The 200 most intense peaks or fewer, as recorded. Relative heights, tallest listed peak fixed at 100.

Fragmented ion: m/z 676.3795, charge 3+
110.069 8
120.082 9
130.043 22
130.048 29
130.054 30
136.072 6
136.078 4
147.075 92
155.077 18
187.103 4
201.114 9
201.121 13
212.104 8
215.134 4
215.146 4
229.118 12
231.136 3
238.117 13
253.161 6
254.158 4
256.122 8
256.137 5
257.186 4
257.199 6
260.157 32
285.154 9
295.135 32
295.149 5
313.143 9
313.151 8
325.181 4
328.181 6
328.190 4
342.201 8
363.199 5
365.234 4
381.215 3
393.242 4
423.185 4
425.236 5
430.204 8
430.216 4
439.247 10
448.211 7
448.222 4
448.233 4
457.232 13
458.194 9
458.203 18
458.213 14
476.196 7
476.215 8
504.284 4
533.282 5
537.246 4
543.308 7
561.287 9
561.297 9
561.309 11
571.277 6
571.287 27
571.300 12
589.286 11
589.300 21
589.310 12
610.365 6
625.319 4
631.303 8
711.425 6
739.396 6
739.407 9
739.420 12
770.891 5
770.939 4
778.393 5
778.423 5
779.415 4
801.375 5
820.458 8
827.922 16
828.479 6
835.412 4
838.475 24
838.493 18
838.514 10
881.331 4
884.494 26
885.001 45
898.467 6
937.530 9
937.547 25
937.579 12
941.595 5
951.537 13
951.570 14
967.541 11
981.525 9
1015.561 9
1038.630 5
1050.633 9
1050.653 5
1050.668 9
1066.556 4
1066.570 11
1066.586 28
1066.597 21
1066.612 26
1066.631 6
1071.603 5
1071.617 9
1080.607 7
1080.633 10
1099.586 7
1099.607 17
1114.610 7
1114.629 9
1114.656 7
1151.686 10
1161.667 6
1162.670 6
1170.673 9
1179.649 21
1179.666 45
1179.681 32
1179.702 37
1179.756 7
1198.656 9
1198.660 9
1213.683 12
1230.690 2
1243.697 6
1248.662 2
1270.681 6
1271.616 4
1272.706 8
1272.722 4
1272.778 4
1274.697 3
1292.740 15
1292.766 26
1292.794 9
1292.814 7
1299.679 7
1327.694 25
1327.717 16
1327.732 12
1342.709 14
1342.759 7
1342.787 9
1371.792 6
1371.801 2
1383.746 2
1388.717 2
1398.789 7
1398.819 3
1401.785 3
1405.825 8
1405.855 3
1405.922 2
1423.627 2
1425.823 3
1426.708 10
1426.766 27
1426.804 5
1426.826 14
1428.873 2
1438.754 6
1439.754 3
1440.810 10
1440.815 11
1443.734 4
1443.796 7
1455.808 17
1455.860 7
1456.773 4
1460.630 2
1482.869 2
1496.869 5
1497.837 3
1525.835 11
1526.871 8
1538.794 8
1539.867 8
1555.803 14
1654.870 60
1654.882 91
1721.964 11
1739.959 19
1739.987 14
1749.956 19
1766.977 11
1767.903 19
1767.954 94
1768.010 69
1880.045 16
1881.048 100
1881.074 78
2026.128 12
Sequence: GPGTYIPRKEVEVVEIIQ - very strong, 99%
Error: +3.3 ppm
Explained intensity: 35%
Protein match: Major vault protein (MVP, Q14764)
Protein positions: 147-164
Organism: Homo sapiens
Interpreted peaks: 147.075 = y1, 260.157 = y2, 155.077 = b2, 212.104 = b3, 313.151 = b4, 476.215 = b5, 589.300 = b6, 1099.607 = b10, 1198.656 = b11, 1327.694 = b12, 1426.766 = b13, 1525.835 = b14, 1654.882 = b15, 827.922 = b15(2+), 1767.954 = b16, 884.494 = b16(2+), 1881.048 = b17, 130.048 = y1-17, 295.135 = b4-18, 458.203 = b5-18, 571.287 = b6-18, 1749.956 = b16-18, 285.154 = a4, 448.222 = a5, 561.297 = a6, 1071.603 = a10, 1170.673 = a11, 1398.789 = a13, 1497.837 = a14, 1739.959 = a16, 328.190 = int(VEV), 342.201 = int(VEI), 457.232 = int(EVEV), 610.365 = int(PRKEV), 739.407 = int(PRKEVE), 136.078 = immonium Y, 885.001 = b16(2+) iso1

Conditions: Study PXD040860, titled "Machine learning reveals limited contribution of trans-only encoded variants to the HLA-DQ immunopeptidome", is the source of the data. This one is from Homo sapiens. Note that the peptides were measured with no protease digestion. Spectra from TripleTOF 5600.